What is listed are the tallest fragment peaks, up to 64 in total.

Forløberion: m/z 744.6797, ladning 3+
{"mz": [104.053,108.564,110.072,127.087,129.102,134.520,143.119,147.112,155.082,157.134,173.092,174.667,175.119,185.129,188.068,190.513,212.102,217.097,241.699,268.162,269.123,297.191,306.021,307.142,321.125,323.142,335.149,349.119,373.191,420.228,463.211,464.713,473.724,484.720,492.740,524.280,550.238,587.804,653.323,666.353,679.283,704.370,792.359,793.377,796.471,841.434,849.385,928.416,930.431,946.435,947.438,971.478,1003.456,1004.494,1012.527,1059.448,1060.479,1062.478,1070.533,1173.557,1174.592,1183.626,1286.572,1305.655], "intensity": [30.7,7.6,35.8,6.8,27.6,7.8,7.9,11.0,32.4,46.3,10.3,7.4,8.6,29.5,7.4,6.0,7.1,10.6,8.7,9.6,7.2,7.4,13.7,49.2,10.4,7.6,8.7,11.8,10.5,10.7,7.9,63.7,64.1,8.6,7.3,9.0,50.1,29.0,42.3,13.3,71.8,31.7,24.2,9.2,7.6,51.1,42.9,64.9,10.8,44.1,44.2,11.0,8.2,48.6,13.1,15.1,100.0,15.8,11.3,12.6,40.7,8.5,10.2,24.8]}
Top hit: TAIHTAAM(+15.99)DMLGGPGIESQC(+57.02)R, probability 0.99
Modifications: oxidation on M8 and carbamidomethylation on C20; Monoisotopic mass: 2231.0133 Da; Mass error: +1.8 ppm; Matched intensity: 54%; Cleavages seen: 15 of 20; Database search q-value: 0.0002; Species: Homo sapiens; Observed mass: 2231.017 Da
Peak identities: y10 1060.479, y5 679.283, b9 928.416, y8 2+ 473.724, b9 2+ 464.713, y4 550.238, y8 13C 947.438, y8 946.435, y7 849.385, imm H 110.072, b2-H2O 155.082, imm M 104.053, y6 792.359, b10 1059.448, b7 666.353, y11 1173.557, b2 173.092, b13 1286.572, b3-H2O 268.162, b5 524.280, y2 335.149, y1 175.119, y9 1003.456, y3 463.211, int(GGPG) 269.123, int(GGP) 212.102
Probably mixed in: ALMGLYHGQVLC(+57.02)K [z=2] - y1 147.112, b2 185.129, y2 307.142, b4 373.191, y3 420.228, y6 704.370, y7 841.434, b9 971.478, y8 1004.494, y10 1174.592, b11 1183.626

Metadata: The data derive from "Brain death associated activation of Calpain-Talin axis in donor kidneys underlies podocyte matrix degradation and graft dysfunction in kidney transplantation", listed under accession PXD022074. Organism(s): Homo sapiens. Conditions of this sample: run type: fraction series; material: kidney cortex biopsy, pooled; fraction: gel slice 14. The peptides come from proteins digested with trypsin. The experiment used Q Exactive HF as its mass spectrometer.